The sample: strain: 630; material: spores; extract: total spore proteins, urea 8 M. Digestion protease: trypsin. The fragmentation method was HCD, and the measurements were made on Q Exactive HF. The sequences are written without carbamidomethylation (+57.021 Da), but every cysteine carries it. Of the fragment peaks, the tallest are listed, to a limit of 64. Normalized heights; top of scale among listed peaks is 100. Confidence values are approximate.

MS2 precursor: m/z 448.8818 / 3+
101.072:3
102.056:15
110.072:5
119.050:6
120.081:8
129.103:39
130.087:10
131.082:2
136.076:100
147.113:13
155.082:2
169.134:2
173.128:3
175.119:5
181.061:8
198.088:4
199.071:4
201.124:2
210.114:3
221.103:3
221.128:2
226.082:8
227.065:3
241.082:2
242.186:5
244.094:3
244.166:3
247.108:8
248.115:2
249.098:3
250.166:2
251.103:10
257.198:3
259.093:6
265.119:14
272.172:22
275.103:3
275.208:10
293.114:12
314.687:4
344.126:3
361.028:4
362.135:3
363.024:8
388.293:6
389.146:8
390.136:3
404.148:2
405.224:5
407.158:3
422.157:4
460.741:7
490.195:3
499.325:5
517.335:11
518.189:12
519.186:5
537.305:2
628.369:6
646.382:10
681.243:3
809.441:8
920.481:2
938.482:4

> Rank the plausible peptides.
QDYEYEELKK
Estimated probability: 0.99

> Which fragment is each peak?
Imm-Y 136.076
y1-H2O 129.103
Imm-E 102.056
int. YE-CO 265.119
y1 147.113
int. YE 293.114
b4-H2O 518.189
y4 517.335
y2 275.208
y1-NH3 130.087
y5 646.382
b2-H2O 226.082
b3-H2O 389.146
y6 809.441
y7-H2O++ 460.741
y3 388.293
int. EE 259.093
y5-H2O 628.369
int. LK 242.186
y6++ 405.224
y4-H2O 499.325
int. EYE 422.157
y5-H2O++ 314.687
y7 938.482
b2-NH3 227.065
b2 244.094
int. YE-H2O 275.103
b3 407.158
y2-H2O 257.198
a1 101.072
y4-H2O++ 250.166
int. EE-H2O 241.082
int. EYE-H2O 404.148
y7-H2O 920.481